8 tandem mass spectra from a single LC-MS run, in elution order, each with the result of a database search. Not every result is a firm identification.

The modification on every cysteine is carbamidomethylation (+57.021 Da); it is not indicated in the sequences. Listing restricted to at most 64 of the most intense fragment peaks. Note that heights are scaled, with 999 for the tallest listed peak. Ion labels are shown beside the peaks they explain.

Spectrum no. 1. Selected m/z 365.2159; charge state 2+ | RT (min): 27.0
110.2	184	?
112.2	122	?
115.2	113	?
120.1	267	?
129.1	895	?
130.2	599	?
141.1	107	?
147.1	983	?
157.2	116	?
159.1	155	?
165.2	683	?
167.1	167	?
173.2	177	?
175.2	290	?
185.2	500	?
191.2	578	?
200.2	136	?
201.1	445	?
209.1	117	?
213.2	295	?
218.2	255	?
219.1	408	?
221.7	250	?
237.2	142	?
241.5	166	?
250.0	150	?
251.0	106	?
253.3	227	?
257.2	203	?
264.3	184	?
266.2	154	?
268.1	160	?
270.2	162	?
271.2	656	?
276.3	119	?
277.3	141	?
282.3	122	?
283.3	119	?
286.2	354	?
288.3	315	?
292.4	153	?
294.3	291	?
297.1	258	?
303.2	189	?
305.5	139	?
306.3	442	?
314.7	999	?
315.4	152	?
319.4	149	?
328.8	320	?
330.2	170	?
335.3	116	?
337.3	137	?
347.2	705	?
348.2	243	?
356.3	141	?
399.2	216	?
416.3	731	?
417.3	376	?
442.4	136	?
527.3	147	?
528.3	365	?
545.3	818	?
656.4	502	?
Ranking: no reliable match

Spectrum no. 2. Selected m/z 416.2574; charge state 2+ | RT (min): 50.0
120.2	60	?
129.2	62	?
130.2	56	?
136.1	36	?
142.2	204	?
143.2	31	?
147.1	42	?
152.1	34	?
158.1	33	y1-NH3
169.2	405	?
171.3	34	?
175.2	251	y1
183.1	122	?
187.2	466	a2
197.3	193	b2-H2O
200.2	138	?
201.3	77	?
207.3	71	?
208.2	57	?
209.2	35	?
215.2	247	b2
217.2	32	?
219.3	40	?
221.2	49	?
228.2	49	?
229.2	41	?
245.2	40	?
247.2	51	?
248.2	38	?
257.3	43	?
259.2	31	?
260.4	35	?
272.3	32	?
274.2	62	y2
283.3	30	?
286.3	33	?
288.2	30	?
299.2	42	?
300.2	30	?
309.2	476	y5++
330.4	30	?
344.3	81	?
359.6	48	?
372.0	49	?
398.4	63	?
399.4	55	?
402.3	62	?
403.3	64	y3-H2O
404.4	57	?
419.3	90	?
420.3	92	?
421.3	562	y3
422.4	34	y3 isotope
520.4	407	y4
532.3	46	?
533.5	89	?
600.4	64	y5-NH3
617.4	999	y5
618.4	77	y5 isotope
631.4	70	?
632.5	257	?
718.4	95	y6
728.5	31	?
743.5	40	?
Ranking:
1. ITPVFVR (very high)
Stretches of unproven order: none

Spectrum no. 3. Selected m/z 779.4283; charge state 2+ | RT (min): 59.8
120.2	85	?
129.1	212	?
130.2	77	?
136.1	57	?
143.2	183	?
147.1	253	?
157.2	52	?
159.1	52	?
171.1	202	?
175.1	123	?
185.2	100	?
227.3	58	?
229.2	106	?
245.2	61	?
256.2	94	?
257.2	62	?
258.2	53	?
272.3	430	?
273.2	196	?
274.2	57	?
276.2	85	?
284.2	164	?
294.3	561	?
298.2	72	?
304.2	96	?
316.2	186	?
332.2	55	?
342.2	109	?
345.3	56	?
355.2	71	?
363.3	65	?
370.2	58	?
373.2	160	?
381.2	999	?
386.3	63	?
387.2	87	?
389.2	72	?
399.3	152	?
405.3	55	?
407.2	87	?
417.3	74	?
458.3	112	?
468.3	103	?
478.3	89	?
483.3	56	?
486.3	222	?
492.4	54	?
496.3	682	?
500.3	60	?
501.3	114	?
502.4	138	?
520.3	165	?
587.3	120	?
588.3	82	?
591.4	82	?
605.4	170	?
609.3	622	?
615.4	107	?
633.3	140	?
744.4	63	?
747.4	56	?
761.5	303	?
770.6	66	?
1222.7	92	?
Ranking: no reliable match

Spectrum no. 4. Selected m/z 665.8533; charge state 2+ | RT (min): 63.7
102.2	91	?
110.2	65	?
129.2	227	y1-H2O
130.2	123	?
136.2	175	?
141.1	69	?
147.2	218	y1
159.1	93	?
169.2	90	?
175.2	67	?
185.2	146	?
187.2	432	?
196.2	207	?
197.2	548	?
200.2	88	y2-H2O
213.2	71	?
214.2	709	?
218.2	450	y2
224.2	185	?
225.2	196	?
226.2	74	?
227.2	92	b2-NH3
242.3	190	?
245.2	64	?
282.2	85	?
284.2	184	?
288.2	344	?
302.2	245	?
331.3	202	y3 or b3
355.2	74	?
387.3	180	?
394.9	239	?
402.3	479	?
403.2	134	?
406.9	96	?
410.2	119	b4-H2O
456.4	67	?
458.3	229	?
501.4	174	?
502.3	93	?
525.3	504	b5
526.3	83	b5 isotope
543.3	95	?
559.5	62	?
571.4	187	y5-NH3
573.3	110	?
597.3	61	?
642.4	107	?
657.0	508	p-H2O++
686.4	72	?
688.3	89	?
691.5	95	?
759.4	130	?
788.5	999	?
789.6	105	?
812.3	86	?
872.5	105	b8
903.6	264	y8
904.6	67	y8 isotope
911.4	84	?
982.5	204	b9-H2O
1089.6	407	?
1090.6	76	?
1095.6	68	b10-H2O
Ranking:
1. QDSPPAFEKLAK (moderate)

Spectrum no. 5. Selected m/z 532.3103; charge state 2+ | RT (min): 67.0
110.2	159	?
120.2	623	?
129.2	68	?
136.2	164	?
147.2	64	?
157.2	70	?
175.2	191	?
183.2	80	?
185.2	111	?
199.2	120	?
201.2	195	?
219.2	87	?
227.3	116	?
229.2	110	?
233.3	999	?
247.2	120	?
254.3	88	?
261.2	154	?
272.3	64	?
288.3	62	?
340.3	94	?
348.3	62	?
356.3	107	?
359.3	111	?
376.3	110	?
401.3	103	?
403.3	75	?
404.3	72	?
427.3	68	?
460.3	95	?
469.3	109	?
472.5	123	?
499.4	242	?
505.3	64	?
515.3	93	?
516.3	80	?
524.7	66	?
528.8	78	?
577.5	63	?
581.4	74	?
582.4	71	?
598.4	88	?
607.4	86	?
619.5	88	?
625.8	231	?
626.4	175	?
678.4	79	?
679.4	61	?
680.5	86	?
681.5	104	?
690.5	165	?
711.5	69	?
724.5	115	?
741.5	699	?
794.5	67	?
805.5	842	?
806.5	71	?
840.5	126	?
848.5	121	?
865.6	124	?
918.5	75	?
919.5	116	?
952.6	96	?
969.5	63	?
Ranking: none found

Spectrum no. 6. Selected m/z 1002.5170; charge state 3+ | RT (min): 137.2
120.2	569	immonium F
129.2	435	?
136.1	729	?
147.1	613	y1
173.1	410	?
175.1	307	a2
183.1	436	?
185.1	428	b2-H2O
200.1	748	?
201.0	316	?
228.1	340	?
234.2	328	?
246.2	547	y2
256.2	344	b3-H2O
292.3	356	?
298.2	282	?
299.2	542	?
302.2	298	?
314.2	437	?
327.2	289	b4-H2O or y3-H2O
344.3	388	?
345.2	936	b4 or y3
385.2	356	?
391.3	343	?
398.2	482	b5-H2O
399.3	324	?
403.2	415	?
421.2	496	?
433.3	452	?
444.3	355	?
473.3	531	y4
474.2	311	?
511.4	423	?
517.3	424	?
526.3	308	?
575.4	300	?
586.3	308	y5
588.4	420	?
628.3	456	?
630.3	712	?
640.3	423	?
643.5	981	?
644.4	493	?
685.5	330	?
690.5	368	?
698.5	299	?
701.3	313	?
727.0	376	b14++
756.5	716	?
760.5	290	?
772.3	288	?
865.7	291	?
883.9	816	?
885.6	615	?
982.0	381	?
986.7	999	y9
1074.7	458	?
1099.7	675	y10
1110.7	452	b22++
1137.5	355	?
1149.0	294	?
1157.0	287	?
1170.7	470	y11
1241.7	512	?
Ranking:
1. TTAAACLMTEAPSFANPTALAELSIQVVK (high)
Stretches of unproven order: T1-F14, A15-T18, A21-E22, L23-S24, Q26-V27

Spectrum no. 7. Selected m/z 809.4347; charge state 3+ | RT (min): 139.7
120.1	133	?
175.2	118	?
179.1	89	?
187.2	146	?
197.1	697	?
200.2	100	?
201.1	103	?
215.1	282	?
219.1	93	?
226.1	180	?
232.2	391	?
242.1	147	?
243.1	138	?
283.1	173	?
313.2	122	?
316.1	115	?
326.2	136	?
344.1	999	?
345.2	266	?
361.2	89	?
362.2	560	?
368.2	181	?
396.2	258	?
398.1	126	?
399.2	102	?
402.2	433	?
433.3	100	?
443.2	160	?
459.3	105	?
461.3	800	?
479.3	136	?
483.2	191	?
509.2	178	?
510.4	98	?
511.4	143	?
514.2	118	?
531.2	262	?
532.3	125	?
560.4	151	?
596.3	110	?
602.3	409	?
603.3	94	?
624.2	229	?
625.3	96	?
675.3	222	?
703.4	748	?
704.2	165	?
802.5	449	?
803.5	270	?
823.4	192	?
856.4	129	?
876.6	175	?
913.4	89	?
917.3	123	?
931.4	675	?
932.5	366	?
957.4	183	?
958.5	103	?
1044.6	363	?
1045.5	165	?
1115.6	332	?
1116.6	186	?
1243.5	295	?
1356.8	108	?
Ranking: no reliable match

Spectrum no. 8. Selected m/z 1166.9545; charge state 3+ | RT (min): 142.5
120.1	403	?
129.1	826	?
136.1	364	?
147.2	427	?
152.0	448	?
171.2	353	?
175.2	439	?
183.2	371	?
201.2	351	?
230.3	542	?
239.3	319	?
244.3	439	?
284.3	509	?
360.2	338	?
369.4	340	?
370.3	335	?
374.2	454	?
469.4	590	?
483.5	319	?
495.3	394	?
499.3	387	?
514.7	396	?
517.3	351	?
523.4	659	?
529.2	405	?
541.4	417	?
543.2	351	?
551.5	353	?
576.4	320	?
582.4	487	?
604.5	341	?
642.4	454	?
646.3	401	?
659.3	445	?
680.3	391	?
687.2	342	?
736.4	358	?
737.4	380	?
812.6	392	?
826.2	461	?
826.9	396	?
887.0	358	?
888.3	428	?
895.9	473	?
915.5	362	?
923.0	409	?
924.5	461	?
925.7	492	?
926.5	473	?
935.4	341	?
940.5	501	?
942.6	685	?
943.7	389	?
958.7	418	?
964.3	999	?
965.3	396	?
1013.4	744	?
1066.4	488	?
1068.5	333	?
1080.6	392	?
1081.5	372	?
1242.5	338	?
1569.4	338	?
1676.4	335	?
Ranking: unassigned

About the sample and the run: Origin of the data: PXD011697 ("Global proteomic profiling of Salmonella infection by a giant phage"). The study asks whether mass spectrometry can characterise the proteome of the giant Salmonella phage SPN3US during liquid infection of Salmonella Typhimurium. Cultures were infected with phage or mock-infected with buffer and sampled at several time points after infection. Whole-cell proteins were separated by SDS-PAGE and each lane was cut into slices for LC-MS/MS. Cells pelleted, boiled in SDS buffer, separated on 12% SDS-PAGE, each lane cut into six slices, reduced (TCEP), alkylated (iodoacetamide), trypsin digested in gel; HPLC-ESI-MS/MS on Orbitrap Fusion Lumos. Sample conditions: organism: Salmonella enterica serovar Typhimurium; material: cells; medium: M9CA medium with glucose. Protease for the digest: trypsin. MS used: Orbitrap Fusion Lumos. MS2 resolution: low (0.5 m/z tolerance).